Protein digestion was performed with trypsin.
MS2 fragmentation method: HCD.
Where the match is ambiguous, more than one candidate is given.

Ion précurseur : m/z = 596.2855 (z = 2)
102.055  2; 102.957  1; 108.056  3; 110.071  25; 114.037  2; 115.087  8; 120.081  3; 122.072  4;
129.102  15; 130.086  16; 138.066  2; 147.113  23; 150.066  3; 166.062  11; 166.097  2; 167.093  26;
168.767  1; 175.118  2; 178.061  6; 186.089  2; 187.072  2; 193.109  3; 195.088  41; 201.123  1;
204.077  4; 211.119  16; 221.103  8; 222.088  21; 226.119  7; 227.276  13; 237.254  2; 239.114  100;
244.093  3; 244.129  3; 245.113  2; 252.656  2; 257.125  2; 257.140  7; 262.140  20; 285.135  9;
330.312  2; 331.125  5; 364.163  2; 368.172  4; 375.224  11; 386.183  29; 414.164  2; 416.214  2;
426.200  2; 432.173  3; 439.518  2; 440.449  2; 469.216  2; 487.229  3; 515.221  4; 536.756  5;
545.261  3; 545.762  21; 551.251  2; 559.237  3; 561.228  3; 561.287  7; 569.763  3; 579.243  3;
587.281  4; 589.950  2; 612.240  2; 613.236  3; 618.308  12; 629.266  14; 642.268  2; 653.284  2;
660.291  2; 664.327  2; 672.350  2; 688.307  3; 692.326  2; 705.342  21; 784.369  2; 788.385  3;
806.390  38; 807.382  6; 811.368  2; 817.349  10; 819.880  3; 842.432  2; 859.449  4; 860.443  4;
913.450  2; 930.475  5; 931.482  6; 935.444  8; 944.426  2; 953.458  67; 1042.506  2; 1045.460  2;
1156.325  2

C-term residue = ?
K, that is, lysine.

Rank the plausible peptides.
THFTSGGELDK (99%)

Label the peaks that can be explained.
102.055 -> immonium E | 110.071 -> immonium H | 120.081 -> immonium F | 129.102 -> y1-H2O | 130.086 -> y1-NH3 | 147.113 -> y1 | 187.072 -> internal-GE | 211.119 -> a2 | 221.103 -> b2-H2O | 239.114 -> b2 | 244.093 -> internal-GGE | 244.129 -> y2-H2O | 245.113 -> y2-NH3 | 257.140 -> internal-HF-CO | 262.140 -> y2 | 285.135 -> internal-HF | 331.125 -> internal-SGGE | 368.172 -> b3-H2O | 375.224 -> y3 | 386.183 -> b3 | 469.216 -> b4-H2O | 487.229 -> b4 | 536.756 -> y10-H2O^2 | 545.762 -> y10^2 | 561.287 -> y5 | 587.281 -> precursor-H2O^2 | 618.308 -> y6 | 688.307 -> b7 | 705.342 -> y7 | 788.385 -> y8-H2O | 806.390 -> y8 | 817.349 -> b8 | 935.444 -> y9-H2O | 953.458 -> y9 | 1045.460 -> b10

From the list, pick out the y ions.
y1, y2, y3, y5, y6, y7, y8, y9 and y10.

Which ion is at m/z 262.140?
The m/z 262.140 peak is y2, meaning the last 2 residues (DK), charge 1+.